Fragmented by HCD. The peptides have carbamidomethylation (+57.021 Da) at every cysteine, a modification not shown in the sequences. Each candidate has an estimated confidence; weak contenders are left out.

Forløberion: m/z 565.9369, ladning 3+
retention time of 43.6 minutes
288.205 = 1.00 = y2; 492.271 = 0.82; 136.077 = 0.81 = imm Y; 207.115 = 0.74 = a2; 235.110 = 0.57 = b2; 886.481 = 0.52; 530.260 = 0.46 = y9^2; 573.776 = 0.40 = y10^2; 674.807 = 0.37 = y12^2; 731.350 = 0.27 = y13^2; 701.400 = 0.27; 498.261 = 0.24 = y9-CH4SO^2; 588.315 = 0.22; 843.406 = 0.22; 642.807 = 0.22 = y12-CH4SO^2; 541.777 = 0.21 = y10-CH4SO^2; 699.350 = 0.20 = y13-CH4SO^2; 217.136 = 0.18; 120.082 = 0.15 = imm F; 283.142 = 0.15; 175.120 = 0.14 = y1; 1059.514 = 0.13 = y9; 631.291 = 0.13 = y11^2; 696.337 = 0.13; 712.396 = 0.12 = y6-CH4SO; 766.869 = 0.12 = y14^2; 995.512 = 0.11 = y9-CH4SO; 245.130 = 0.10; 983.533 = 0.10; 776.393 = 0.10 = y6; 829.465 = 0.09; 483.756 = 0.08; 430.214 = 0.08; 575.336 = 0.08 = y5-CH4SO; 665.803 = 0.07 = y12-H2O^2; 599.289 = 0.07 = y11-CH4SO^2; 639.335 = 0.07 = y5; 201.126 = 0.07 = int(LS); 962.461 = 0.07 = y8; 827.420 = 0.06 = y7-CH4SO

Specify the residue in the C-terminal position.
The residue is arginine (R).

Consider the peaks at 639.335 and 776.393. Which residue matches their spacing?
The residue matching the gap of 137.058 is histidine (H), residue mass 137.059.

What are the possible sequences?
1. YALSDSPADHM(ox)GFLR (confident, 99%)

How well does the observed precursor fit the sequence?
The theoretical m/z is 565.9314, which gives an error of +9.8 ppm.

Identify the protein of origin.
Sesquipedalian-2 (PHETA2, Q6ICB4), residues 11 to 25.